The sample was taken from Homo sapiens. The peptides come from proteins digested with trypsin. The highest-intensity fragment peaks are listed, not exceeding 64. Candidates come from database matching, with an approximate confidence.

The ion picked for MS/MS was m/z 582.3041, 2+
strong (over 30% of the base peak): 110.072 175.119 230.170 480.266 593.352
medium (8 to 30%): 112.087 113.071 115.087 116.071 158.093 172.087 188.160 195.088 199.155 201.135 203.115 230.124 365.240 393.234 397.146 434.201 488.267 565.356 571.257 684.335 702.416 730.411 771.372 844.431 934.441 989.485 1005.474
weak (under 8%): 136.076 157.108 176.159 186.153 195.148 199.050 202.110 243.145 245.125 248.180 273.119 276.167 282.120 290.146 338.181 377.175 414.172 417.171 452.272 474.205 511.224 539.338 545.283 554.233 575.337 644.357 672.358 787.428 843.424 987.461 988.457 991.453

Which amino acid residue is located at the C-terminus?
Residue: arginine (R).

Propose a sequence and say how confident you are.
1. (+229.16)-YSLHGSDR	0.99

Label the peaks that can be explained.
110.072 → immonium H
112.087 → immonium R-NH3
136.076 → immonium Y
157.108 → y1-H2O+
158.093 → y1-NH3+
175.119 → y1+
195.088 → int. HG
230.170 → intact tag
273.119 → y2-NH3+
282.120 → int. HGS
290.146 → y2+
338.181 → int. SLH
365.240 → a1+
377.175 → y3+
393.234 → b1+
397.146 → int. HGSD
417.171 → y4-NH3+
434.201 → y4+
452.272 → a2+
480.266 → b2+
554.233 → y5-NH3+
565.356 → a3+
571.257 → y5+
575.337 → b3-H2O+
593.352 → b3+
684.335 → y6+
702.416 → a4+
730.411 → b4+
771.372 → y7+
787.428 → b5+
989.485 → b7+

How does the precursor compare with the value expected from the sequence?
Error +0.2 ppm vs. calculated m/z 582.3040.